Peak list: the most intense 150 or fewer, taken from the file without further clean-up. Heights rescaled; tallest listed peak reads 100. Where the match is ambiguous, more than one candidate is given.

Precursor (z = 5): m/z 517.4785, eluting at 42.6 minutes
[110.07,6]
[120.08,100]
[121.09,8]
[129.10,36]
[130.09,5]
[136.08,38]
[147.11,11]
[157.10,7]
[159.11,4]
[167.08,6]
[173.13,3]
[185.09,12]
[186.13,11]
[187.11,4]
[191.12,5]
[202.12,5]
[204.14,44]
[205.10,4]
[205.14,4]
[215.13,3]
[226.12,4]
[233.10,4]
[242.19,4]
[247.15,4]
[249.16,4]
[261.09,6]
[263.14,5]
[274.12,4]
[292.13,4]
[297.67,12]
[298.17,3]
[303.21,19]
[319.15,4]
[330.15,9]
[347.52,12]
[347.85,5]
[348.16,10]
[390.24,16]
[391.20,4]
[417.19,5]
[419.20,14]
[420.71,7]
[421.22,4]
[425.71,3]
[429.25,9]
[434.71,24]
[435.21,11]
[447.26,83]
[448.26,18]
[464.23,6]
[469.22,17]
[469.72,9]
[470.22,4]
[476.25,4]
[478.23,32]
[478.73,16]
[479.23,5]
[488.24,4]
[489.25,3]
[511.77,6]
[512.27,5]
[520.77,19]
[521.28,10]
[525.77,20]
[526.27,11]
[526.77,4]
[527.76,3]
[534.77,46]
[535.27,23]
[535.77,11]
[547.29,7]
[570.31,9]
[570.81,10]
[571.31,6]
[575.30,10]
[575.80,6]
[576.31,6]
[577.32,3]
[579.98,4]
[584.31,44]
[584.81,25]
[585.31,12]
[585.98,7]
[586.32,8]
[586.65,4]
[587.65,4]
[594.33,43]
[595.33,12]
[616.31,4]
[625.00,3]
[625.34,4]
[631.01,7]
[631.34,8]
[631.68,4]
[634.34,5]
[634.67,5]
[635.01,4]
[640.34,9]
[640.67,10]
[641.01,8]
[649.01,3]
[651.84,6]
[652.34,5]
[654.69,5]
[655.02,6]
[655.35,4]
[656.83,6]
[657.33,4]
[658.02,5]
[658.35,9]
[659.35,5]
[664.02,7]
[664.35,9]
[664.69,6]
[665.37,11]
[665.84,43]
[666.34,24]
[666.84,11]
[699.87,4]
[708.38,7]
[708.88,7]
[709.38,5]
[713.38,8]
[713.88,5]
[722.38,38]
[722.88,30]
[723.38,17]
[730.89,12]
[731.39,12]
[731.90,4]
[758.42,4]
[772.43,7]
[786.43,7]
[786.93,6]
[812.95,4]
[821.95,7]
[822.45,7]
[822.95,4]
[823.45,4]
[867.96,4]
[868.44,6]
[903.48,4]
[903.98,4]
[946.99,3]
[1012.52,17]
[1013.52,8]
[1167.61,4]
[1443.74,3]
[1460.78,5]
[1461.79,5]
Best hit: RMEKGEHSIVYLKPSYAFGSVGK
Probability: 99%
Calculated monoisotopic mass: 2582.3315 Da
Precursor mass error: +9.5 ppm
Explained intensity: 79%
Protein match: Peptidyl-prolyl cis-trans isomerase FKBP4 (FKBP4, Q02790)
Residues: 210-232
Species: Homo sapiens
Peaks accounted for: immonium H (110.07), immonium F (120.08), immonium F M+1 (121.09), y1-H2O (129.10), y1-NH3 (130.09), immonium Y (136.08), y1 (147.11), int. VG (157.10), int. PS-H2O (167.08), int. PS (185.09), y2-H2O (186.13), y2-NH3 (187.11), y2 (204.14), int. FG (205.10), y2 M+1 (205.14), y5-H2O²⁺ (215.13), int. ME-CO (233.10), int. LK (242.19), int. ME (261.09), int. VY (263.14), int. FGS-H2O (274.12), int. FGS (292.13), y6²⁺ (297.67), y6²⁺ M+1 (298.17), y3 (303.21), b8³⁺ (319.15), int. PSY-H2O (330.15), int. PSY (348.16), y4 (390.24), b3 (417.19), int. PSYA (419.20), b7-H2O²⁺ (425.71), y5-H2O (429.25), b7²⁺ (434.71), b7²⁺ M+1 (435.21), y5 (447.26), y5 M+1 (448.26), b8-H2O²⁺ (469.22), b8-H2O²⁺ M+1 (469.72), b8-H2O²⁺ M+2 (470.22), int. KPSY (476.25), b8²⁺ (478.23), b8²⁺ M+1 (478.73), b8²⁺ M+2 (479.23), b9-H2O²⁺ (525.77), b9-H2O²⁺ M+1 (526.27), b9-H2O²⁺ M+2 (526.77), b9²⁺ (534.77), b9²⁺ M+1 (535.27), b9²⁺ M+2 (535.77), y11²⁺ (570.81), y11²⁺ M+1 (571.31), b10-H2O²⁺ (575.30), b10-H2O²⁺ M+1 (575.80), b10²⁺ (584.31), b10²⁺ M+1 (584.81), b10²⁺ M+2 (585.31), b15³⁺ (585.98), b15³⁺ M+1 (586.32), b15³⁺ M+2 (586.65), y6 (594.33), y6 M+1 (595.33), b16³⁺ (640.34), b16³⁺ M+1 (640.67), b16³⁺ M+2 (641.01), b11-H2O²⁺ (656.83), b11-H2O²⁺ M+1 (657.33), b17³⁺ (664.02), b17³⁺ M+1 (664.35), b17³⁺ M+2 (664.69), y7 (665.37), b11²⁺ (665.84), b11²⁺ M+1 (666.34), b11²⁺ M+2 (666.84), y13-H2O²⁺ (699.87), y13²⁺ (708.88), y13²⁺ M+1 (709.38), b12-H2O²⁺ (713.38), b12-H2O²⁺ M+1 (713.88), b12²⁺ (722.38), b12²⁺ M+1 (722.88), b12²⁺ M+2 (723.38), y14²⁺ (758.42), b13²⁺ (786.43), b13²⁺ M+1 (786.93), y10 (1012.52), y10 M+1 (1013.52), b10 (1167.61), b12 (1443.74)

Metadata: Biological source: Homo sapiens. The fragmentation method was HCD.